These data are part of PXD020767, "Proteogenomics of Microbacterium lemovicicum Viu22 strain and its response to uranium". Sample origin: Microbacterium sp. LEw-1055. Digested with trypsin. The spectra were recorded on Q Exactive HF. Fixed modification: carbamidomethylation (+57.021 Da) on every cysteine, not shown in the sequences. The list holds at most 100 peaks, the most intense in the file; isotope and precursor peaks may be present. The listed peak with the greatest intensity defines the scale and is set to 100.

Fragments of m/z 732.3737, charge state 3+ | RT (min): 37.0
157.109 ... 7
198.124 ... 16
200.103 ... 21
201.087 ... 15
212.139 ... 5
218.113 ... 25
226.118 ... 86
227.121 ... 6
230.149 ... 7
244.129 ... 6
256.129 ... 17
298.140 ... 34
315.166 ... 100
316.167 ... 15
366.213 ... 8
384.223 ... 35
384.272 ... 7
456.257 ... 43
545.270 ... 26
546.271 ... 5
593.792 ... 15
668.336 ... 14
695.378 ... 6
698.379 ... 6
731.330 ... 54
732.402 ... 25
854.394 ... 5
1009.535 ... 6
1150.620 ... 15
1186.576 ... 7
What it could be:
#1 RTTADADARIDPDVPGTKPQA - 0.90
Calculated monoisotopic mass: 2194.0978 Da
Mass error: +0.7 ppm
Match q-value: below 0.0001
Assignments: 198.124 [PQ-CO internal]; 200.103 [y2-H2O]; 201.087 [y2-NH3]; 212.139 [TK-H2O internal]; 218.113 [y2]; 226.118 [PQ internal]; 227.121 [PQ internal 13C]; 230.149 [TK internal]; 256.129 [PGT internal]; 298.140 [y3-NH3]; 315.166 [y3]; 316.167 [y3 13C]; 384.223 [PGTK internal]; 456.257 [DARI internal]; 545.270 [b5]; 546.271 [b5 13C]; 593.792 [b11++]; 698.379 [y7]; 1009.535 [y10]; 1186.576 [b11]